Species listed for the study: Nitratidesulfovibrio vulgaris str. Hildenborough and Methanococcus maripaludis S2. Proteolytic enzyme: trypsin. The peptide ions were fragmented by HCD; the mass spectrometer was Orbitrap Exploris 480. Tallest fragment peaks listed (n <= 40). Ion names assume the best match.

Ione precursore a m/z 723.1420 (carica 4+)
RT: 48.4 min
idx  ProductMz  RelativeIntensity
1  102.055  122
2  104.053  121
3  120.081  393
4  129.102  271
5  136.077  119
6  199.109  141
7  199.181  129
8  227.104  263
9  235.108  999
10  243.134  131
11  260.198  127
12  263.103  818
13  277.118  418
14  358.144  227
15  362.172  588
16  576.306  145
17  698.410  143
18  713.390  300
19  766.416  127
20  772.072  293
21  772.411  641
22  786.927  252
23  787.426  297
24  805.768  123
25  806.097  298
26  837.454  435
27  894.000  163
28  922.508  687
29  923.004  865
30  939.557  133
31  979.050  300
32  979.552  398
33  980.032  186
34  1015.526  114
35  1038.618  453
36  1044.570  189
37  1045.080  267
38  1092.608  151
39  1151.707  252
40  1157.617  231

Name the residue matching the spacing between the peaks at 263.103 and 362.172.
The residue mass of valine (V) is 99.068, which matches the gap of 99.069.

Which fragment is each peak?
  102.055 imm E
  104.053 imm M
  120.081 imm F
  129.102 y1-H2O
  136.077 imm Y
  199.109 int TP
  227.104 int PE
  235.108 a2
  243.134 int EI
  260.198 y2
  263.103 b2
  277.118 int EF
  358.144 int PEM
  362.172 b3
  576.306 b5
  713.390 y12 2+
  772.072 y20 3+
  772.411 y20 3+ isotope
  786.927 y13 2+
  787.426 y13 2+ isotope
  805.768 y21 3+
  806.097 y21 3+ isotope
  837.454 y14 2+
  894.000 y15 2+
  922.508 y16 2+
  923.004 y16 2+ isotope
  979.050 y17 2+
  979.552 y17 2+ isotope
  1044.570 y18 2+
  1045.080 y18 2+ isotope
  1092.608 y9
  1157.617 y20 2+

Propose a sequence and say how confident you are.
DFVITPEMIGLTFGIYNGKEFKEIK, probable

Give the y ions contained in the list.
y2, y9, y12, y13, y14, y15, y16, y17, y18, y20 and y21.